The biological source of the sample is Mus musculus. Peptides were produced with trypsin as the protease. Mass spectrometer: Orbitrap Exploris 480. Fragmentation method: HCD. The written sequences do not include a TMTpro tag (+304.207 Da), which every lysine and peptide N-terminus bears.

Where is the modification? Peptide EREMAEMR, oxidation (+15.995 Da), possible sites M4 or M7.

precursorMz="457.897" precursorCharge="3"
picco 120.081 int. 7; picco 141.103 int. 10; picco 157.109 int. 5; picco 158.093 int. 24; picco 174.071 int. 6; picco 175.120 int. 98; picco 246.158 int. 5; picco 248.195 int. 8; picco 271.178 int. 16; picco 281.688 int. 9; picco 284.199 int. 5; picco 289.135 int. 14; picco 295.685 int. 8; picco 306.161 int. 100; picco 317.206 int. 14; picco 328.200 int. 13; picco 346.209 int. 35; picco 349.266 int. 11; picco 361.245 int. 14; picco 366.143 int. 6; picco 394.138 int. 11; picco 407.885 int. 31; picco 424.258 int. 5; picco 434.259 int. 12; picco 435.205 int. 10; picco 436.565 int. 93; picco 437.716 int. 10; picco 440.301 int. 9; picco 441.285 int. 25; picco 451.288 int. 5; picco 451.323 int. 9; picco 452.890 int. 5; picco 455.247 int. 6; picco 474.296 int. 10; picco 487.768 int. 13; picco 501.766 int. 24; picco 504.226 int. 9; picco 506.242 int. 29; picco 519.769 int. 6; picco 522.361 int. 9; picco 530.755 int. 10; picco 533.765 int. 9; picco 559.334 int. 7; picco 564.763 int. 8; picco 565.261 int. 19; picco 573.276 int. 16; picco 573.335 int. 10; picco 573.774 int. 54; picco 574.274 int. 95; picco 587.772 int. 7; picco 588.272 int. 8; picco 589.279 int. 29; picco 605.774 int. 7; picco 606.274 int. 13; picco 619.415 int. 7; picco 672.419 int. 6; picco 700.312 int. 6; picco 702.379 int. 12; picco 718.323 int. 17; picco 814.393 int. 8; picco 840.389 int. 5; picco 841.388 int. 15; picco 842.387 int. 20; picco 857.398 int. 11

The evidence from y2 at 306.161, y3 at 435.205 and y4 at 506.242 fits M4 and not M7. It sits on M4: EREM[+15.9949]AEMR.

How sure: almost certain, 99%
Explained peaks: {"306.161": "y2", "175.120": "y1", "436.565": "parent-CH4SO³⁺", "589.279": "y5-CH4SO", "506.242": "y4", "158.093": "y1-NH3", "718.323": "y6-CH4SO", "289.135": "y2-NH3", "434.259": "b1", "702.379": "b3-NH3", "435.205": "y3", "573.335": "b2-NH3", "504.226": "internal REM[+15.9949]A", "533.765": "b6²⁺", "295.685": "b2²⁺", "157.109": "y1-H2O"}